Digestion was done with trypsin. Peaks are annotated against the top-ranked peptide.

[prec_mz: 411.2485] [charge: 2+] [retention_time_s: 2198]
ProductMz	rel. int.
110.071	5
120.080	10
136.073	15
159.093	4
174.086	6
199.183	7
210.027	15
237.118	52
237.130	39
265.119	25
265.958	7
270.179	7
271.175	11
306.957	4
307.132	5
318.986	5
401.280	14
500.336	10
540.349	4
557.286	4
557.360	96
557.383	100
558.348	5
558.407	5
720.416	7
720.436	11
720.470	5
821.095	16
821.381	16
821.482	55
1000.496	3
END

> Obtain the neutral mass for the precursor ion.
That works out to 820.482 Da: (m/z − 1.00728) × 2.

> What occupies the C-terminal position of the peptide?
Arginine (R)

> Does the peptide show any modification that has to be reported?
Nope.

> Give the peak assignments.
| m/z | ion |
|---|---|
| 557.383 | y5 |
| 265.119 | b2 |
| 136.073 | Imm-Y |
| 401.280 | y3 |
| 720.436 | y6 |
| 271.175 | y2-NH3 |
| 270.179 | int GVL |
| 540.349 | y5-NH3 |

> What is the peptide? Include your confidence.
TYGVLLR (confidence 90%)

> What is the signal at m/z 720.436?
Identity of m/z 720.436: y6 - the last 6 residues (YGVLLR), charge 1+.